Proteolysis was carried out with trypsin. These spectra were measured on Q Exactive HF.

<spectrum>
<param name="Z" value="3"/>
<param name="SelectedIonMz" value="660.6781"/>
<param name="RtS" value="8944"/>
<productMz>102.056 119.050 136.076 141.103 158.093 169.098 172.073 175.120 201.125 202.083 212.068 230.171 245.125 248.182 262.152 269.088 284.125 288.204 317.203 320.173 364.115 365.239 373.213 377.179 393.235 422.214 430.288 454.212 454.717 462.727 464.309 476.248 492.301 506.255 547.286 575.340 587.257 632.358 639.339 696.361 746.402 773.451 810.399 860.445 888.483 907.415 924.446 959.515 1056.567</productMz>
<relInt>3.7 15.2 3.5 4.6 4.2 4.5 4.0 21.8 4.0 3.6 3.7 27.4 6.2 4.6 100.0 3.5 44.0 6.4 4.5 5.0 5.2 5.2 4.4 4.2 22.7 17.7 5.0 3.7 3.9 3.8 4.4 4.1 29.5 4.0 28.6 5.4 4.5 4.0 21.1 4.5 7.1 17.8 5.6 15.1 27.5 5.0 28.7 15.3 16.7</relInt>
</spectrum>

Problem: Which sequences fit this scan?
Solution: (+229.16)-YVM(+15.99)GNNPADLLAVDSR
Probability correct: 99%
Other possibilities: none close

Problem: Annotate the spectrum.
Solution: 136.076 (imm(Y)), 141.103 (int(PA-CO)), 158.093 (y1-NH3), 169.098 (int(PA)), 172.073 (int(GN)), 175.120 (y1), 230.171 (cleaved tag), 245.125 (y2-NH3), 262.152 (y2), 284.125 (int(PAD)), 365.239 (a1), 377.179 (y3), 393.235 (b1), 464.309 (a2), 476.248 (y4), 492.301 (b2), 547.286 (y5), 575.340 (b3-CH4SO), 632.358 (b4-CH4SO), 639.339 (b3), 696.361 (b4), 746.402 (b5-CH4SO), 773.451 (y7), 810.399 (b5), 860.445 (b6-CH4SO), 888.483 (y8), 907.415 (b6-NH3), 924.446 (b6), 959.515 (y9), 1056.567 (y10)